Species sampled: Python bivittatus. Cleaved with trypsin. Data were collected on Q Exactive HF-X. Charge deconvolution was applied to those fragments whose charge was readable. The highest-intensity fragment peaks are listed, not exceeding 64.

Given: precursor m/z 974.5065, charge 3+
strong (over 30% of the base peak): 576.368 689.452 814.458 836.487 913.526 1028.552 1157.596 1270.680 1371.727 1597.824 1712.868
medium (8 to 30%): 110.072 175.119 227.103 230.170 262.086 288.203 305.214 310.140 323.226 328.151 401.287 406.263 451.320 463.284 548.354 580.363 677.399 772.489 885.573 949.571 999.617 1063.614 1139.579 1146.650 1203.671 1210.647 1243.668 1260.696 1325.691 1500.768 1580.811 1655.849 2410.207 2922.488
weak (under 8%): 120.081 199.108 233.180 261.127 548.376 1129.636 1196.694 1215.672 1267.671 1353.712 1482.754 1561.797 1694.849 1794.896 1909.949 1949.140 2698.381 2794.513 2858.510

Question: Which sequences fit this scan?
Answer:
1. [TMTpro]-TGILM[Oxidation]LNM[Oxidation]GGPETLEDVHEFLLR | 99%

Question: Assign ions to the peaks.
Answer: [(689.452, "b4"), (836.487, "b5"), (576.368, "b3"), (1157.596, "y9"), (814.458, "y6"), (1371.727, "y11"), (1270.680, "y10"), (1597.824, "y13"), (913.526, "y7"), (1028.552, "y8"), (772.489, "b5-CH4SO"), (677.399, "y5"), (175.119, "y1"), (999.617, "b7-CH4SO"), (949.571, "b6"), (1146.650, "b8-CH4SO"), (1210.647, "b8"), (1063.614, "b7"), (548.354, "y4"), (1260.696, "b10-CH4SO"), (288.203, "y2"), (463.284, "b2"), (227.103, "internal PE"), (885.573, "b6-CH4SO"), (110.072, "immonium H"), (305.214, "whole tag"), (328.151, "internal PET"), (406.263, "b1"), (1139.579, "y9-H2O"), (310.140, "internal PET-H2O"), (1500.768, "y12"), (401.287, "y3"), (1203.671, "b9-CH4SO"), (262.086, "internal NM[Oxidation]"), (548.376, "a3"), (120.081, "immonium F"), (1794.896, "y16-CH4SO"), (1482.754, "y12-H2O"), (199.108, "internal PE-CO"), (1353.712, "y11-H2O"), (1694.849, "y15-NH3"), (1267.671, "b9"), (261.127, "internal LM[Oxidation]")]

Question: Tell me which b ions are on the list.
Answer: b1, b2, b3, b4, b5, b6, b7, b8 and b9.

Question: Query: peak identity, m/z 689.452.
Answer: The signal at m/z 689.452 is annotated b4: the first 4 residues (TGIL), charge 1+.

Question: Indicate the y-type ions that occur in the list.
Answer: y1, y2, y3, y4, y5, y6, y7, y8, y9, y10, y11, y12 and y13.